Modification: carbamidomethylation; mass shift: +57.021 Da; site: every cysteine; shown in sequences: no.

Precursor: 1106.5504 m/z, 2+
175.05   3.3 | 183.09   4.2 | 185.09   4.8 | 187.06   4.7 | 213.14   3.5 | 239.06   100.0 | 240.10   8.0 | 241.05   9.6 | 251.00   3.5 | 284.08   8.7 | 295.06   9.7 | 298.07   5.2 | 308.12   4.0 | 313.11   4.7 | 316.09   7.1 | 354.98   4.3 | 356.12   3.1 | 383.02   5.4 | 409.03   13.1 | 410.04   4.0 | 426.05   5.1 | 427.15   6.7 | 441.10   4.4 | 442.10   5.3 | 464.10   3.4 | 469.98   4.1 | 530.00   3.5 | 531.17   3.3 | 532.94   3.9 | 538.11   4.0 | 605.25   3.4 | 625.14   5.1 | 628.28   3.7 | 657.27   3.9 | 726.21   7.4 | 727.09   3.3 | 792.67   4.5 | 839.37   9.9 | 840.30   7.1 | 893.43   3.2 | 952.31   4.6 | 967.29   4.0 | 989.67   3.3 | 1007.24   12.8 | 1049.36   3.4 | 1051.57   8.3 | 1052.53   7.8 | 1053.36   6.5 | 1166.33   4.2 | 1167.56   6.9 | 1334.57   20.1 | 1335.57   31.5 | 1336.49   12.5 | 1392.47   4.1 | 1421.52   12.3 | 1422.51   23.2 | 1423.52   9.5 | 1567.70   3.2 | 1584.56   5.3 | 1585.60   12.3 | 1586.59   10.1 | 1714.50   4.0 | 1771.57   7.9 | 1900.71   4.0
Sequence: LAQEGEYSPADVILTSEFSR
Confidence: very strong, 99%
Formula: C97H150N24O35 | Precursor error: +7.5 ppm | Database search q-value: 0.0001 | From protein: Iron(III) ABC transporter, periplasmic iron-compound-binding protein (VC_0608, Q9KUB5) | Position in protein: 79-98 | Precursor neutral mass: 2211.086 Da
Identified fragments: 175.05: y1, 409.03: y3, 538.11: y4, 625.14: y5, 726.21: y6, 839.37: y7, 952.31: y8, 1051.57: y9, 1166.33: y10, 1334.57: y12, 1421.52: y13, 1584.56: y14, 185.09: b2, 313.11: b3, 442.10: b4, 628.28: b6, 1567.70: y14-NH3, 295.06: b3-H2O, 410.04: y3 M+1, 727.09: y6 M+1

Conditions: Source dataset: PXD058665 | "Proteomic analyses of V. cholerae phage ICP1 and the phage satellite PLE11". Species in the dataset: Vibrio cholerae O1 biovar El Tor str. N16961 and Vibrio phage ICP1_2006_E. Sample conditions: strain: ICP1_2006_Dha_E deltaCRISPR deltacas2-3; material: purified ICP1 virions; genotype: PLE-negative host; treatment: infection with ICP1_2006_Dha_E deltaCRISPR deltacas2-3 at MOI 2.5. Enzymatic digestion was performed using trypsin. MS instrument: Orbitrap Fusion Lumos | fragmentation: HCD. Low-resolution MS/MS; allow 0.5 m/z on fragment masses.